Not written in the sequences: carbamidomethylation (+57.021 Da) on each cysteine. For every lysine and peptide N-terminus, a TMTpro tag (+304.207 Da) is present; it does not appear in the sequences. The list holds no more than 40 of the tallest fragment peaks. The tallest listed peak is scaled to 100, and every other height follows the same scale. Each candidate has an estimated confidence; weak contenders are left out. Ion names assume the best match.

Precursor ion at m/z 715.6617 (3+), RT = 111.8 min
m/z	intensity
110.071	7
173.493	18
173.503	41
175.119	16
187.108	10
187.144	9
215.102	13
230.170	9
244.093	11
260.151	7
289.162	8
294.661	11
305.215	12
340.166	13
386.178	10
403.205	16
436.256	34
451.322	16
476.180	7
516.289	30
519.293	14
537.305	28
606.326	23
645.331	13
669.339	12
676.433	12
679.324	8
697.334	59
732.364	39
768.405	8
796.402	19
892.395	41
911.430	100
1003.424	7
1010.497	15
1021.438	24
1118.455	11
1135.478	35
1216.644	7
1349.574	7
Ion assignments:
m/z 175.119: y1
m/z 187.108: int VD-CO
m/z 215.102: int VD
m/z 244.093: int NE
m/z 289.162: y2
m/z 305.215: cleaved tag
m/z 386.178: y3-NH3
m/z 403.205: y3
m/z 436.256: b1
m/z 476.180: int TCVD
m/z 516.289: y4
m/z 519.293: b2-H2O
m/z 537.305: b2
m/z 645.331: y5
m/z 669.339: a3
m/z 679.324: b3-H2O
m/z 697.334: b3
m/z 732.364: y6
m/z 768.405: a4
m/z 796.402: b4
m/z 892.395: y7
m/z 911.430: b5
m/z 1003.424: y8-H2O
m/z 1010.497: b6
m/z 1021.438: y8
m/z 1118.455: y9-NH3
m/z 1135.478: y9
m/z 1349.574: y11
Proposed peptide: MTCVDVNECSELNNR
How sure: 99%
Lower-ranked matches: none found
Mods: only the fixed ones
Matched intensity: 78%
Cleavages seen: 14 of 14
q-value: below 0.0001
Source protein: Latent-transforming growth factor beta-binding protein 1 (Ltbp1, Q8CG19)
Position in protein: 1649-1663
Residues the ladder does not order: none

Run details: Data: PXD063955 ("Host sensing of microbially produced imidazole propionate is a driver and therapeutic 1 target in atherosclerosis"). The analysed material came from Mus musculus. Proteins were digested with trypsin. Measured on Orbitrap Fusion (HCD).